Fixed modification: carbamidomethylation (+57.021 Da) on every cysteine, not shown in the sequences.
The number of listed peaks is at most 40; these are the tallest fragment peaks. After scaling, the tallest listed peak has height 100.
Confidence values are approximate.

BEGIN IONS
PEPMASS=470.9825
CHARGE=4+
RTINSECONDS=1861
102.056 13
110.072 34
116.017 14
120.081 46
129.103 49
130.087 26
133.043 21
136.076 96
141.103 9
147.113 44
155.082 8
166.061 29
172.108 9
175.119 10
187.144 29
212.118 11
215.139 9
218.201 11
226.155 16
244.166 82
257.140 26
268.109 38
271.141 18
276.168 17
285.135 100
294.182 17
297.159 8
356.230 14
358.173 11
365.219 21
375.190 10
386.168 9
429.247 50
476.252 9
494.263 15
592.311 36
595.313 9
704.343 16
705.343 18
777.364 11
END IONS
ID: FHPDK(+114.04)NHAPGATEAFK [0.90]
Modified residues: a diglycine remnant of ubiquitin on K5
Monoisotopic mass: 1879.8965 Da
Mass error: +2.3 ppm
Explained intensity: 41%
Backbone bonds with an ion: 6 of 15
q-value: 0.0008
Precursor neutral mass: 1879.901 Da
Order not shown by the fragments: F1-H2, P3-A11
Fragment ions:
y1	147.11
y2	294.18
y3	365.22
y4	494.26
y5	595.31
b2	285.14
y1-H2O	129.10
y1-NH3	130.09
y4-H2O	476.25
a2	257.14
PDK(+114.04)NHA internal	777.36
imm(E)	102.06
imm(H)	110.07
imm(F)	120.08

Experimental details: The sample material stems from Homo sapiens. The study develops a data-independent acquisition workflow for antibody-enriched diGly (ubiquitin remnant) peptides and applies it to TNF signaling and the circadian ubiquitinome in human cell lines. Sample conditions: strain: U2OS; material: cells; treatment: MG132 (proteasome inhibitor); dose: 10 µM; time: 4 h; medium: DMEM with 10% fetal bovine serum; extract: diGly (K-ε-GG) antibody enrichment; fraction: pool P2. The digestion used trypsin. Fragmentation: HCD; instrument: Q Exactive.